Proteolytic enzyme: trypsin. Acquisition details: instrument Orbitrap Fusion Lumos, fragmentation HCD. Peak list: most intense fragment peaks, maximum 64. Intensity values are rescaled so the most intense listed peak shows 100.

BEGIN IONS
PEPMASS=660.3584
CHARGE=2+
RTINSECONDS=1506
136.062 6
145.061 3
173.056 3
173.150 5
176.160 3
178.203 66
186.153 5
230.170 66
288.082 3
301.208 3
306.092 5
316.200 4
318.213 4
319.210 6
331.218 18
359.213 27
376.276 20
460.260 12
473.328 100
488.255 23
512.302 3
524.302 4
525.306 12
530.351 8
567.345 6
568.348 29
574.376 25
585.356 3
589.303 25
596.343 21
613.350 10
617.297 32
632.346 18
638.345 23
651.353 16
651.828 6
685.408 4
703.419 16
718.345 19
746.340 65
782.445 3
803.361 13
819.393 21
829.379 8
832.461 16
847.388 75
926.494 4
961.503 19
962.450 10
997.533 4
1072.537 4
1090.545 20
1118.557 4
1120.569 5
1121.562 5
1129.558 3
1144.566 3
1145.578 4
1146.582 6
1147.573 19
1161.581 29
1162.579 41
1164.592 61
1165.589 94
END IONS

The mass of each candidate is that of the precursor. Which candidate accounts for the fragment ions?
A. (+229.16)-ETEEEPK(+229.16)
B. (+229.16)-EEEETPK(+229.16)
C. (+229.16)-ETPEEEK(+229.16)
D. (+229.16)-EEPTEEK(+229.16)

Best fit: B

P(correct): 99%
Fragment annotation: 376.276 [y1] | 473.328 [y2] | 574.376 [y3] | 703.419 [y4] | 832.461 [y5] | 961.503 [y6] | 359.213 [b1] | 488.255 [b2] | 617.297 [b3] | 746.340 [b4] | 847.388 [b5] | 685.408 [y4-H2O] | 829.379 [b5-H2O] | 331.218 [a1] | 460.260 [a2] | 589.303 [a3] | 718.345 [a4] | 819.393 [a5] | 651.353 [precursor-H2O++] | 230.170 [intact tag]